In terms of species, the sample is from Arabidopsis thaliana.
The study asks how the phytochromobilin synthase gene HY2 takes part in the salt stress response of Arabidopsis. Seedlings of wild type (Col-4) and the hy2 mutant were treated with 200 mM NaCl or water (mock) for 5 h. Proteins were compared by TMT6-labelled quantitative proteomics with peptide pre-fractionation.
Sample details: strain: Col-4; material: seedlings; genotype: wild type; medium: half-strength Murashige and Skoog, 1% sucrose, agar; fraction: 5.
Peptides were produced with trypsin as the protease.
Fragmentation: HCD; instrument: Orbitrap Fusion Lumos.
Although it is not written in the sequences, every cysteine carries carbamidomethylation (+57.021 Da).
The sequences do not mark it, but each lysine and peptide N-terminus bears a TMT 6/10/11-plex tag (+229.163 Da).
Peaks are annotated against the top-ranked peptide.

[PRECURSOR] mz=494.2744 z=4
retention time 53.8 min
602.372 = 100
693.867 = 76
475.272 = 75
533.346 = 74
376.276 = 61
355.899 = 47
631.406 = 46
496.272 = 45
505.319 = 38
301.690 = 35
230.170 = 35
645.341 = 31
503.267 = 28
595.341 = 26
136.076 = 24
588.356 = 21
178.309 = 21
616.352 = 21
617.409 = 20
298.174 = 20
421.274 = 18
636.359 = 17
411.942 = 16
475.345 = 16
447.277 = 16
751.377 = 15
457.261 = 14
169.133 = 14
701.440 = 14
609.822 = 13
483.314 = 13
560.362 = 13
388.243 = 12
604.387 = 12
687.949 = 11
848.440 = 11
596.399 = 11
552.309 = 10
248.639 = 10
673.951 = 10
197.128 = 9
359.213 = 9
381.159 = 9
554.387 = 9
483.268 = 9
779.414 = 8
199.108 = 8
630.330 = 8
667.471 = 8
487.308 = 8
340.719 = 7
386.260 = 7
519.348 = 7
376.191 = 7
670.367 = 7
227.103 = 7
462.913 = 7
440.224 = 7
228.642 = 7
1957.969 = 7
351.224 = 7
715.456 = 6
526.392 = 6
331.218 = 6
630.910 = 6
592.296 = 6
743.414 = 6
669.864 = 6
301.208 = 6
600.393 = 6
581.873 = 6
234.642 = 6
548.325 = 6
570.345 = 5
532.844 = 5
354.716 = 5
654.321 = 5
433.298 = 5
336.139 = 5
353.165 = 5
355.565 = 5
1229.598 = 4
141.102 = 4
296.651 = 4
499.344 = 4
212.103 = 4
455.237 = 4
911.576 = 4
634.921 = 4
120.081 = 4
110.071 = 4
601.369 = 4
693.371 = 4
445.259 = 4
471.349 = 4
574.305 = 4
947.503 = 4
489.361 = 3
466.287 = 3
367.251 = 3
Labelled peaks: 230.170 intact tag | 298.174 internal SIP | 301.208 b1 | 376.276 y1 | 388.243 b2 | 440.224 internal PADR | 447.277 a3 | 457.261 b3-H2O | 462.913 y10 3+ | 475.272 b3 | 487.308 y2-H2O | 505.319 y2 | 552.309 y7 2+ | 560.362 a4 | 570.345 b4-H2O | 588.356 b4 | 609.822 y8 2+ | 636.359 y3 | 645.341 y9 2+ | 669.864 b11 2+ | 670.367 b11 2+ iso1 | 693.867 y10 2+ | 848.440 y5 | 947.503 y6
Best match: ASSIPADRVPDMEK, firm
Molecular formula: C79[13C]8H146N20[15N]2O27S
Theoretical neutral mass: 1973.0658 Da
Error: +1.4 ppm
Order taken from the database: P10-D11